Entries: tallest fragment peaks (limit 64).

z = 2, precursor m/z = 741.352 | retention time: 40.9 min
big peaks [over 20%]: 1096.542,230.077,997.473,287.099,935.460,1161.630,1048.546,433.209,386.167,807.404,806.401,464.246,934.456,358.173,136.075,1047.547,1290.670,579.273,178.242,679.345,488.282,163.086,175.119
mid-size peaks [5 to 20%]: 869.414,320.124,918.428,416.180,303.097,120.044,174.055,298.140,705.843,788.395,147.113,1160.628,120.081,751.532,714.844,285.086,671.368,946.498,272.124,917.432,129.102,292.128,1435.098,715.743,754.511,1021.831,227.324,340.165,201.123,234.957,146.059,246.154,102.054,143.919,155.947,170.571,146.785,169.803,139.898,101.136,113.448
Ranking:
  NDGVVGAYW[Dioxidation]EIAR 90%
Elemental formula: C65H96N18O22 | Theoretical neutral mass: 1480.6947 Da | Explained intensity: 41% | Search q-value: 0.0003 | Residues the ladder does not order: N1-D2, G6-A7, Y8-W9, E10-I11
Interpreted peaks:
1096.542  y9
230.077  b2
997.473  y8
287.099  b3
386.167  b4
358.173  a4
136.075  imm. Y
488.282  y4
175.119  y1
869.414  y6
272.124  internal-DGV
292.128  internal-GAY
246.154  y2
102.054  imm. E

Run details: The biological material was derived from Prevotella intermedia ATCC 25611 = DSM 20706. Experimental condition: strain: ATCC 25611; medium: brain-heart infusion and tryptic soy broth with hemin, vitamin K and cysteine; time: 24 h growth. Protease: trypsin. The instrument in this experiment was Orbitrap Fusion Lumos.